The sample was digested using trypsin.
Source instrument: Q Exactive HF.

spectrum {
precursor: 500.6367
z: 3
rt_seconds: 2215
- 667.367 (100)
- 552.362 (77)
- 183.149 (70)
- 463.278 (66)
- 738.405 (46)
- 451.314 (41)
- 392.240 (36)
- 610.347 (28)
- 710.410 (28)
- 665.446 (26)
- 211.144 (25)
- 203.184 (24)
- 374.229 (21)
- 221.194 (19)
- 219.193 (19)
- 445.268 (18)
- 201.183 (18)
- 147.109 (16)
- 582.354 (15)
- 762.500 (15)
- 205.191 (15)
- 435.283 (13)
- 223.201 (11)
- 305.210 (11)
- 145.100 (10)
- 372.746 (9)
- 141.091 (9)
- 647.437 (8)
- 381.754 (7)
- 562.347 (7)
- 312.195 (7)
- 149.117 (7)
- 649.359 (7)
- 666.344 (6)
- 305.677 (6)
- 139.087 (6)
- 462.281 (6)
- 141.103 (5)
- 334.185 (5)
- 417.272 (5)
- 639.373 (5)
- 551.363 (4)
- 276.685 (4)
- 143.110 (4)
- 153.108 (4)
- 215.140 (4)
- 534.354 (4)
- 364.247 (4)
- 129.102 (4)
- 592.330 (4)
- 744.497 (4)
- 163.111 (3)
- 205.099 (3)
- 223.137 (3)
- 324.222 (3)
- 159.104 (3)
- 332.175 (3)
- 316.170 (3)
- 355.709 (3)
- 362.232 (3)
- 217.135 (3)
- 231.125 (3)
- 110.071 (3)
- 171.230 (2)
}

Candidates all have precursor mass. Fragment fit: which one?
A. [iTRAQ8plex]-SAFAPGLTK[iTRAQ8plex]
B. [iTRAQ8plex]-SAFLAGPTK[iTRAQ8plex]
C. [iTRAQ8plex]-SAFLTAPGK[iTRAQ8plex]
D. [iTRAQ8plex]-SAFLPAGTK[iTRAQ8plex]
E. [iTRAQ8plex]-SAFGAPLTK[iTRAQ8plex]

Option E.

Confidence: 0.99
Explained peaks: 183.149 -> internal PL-28; 211.144 -> internal PL; 215.140 -> internal LT; 276.685 -> y2^2+; 305.210 -> intact tag; 324.222 -> y3-18^2+; 364.247 -> a1; 372.746 -> y4-18^2+; 381.754 -> y4^2+; 392.240 -> b1; 417.272 -> y5^2+; 435.283 -> a2; 445.268 -> b2-18; 451.314 -> y1; 463.278 -> b2; 534.354 -> y2-18; 552.362 -> y2; 582.354 -> a3; 592.330 -> b3-18; 610.347 -> b3; 639.373 -> a4; 647.437 -> y3-18; 649.359 -> b4-18; 665.446 -> y3; 667.367 -> b4; 710.410 -> a5; 738.405 -> b5; 762.500 -> y4